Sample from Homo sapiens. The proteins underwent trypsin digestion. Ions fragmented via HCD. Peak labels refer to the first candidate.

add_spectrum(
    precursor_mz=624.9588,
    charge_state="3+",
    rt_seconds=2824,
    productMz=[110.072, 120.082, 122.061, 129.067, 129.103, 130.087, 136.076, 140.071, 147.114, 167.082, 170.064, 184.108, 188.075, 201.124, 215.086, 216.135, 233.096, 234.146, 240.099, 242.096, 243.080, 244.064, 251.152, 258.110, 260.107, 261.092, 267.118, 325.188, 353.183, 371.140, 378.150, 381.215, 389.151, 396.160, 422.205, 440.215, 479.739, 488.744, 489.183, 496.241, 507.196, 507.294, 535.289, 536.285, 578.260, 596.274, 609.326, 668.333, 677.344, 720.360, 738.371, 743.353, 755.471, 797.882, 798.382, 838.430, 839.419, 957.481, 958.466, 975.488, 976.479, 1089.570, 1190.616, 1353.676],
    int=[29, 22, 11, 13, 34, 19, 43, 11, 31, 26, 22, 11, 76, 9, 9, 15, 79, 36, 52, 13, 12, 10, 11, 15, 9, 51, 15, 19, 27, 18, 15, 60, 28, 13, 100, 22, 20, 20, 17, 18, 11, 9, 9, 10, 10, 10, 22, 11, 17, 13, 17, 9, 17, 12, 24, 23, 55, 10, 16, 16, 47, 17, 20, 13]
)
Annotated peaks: {"233.096": "a2", "381.215": "y3", "839.419": "y7", "240.099": "internal EQ-18", "261.092": "b2", "976.479": "y8", "136.076": "immonium Y", "234.146": "y2", "129.103": "y1-18", "147.114": "y1", "110.072": "immonium H", "389.151": "b3", "798.382": "y13-17(2+)", "609.326": "y5", "120.082": "immonium F", "479.739": "y8-18(2+)", "1190.616": "y10", "488.744": "y8(2+)", "130.087": "y1-17", "496.241": "y4", "371.140": "b3-18", "1089.570": "y9", "677.344": "y11(2+)", "738.371": "y6", "958.466": "y8-18", "216.135": "y2-18", "378.150": "internal MYT-18", "258.110": "internal EQ", "396.160": "internal MYT", "720.360": "y6-18", "1353.676": "y11", "243.080": "b2-18", "797.882": "y13-18(2+)", "668.333": "y11-18(2+)", "251.152": "internal LH", "536.285": "y9-18(2+)", "260.107": "internal QM"}
Top hit: MEQMYTLHTQ[Deamidated]LDFSK
Confidence in the match: very strong
Modifications: deamidation on Q10 | Molecular formula: C82H125N19O27S2 | Theoretical neutral mass: 1871.8434 Da | Explained intensity: 64% | Cleavages seen: 13 of 14 | Protein match: Rho guanine nucleotide exchange factor 16 (ARHGEF16, Q5VV41) | Position in protein: 475-489 | Organism: Homo sapiens | Observed mass: 1871.855 Da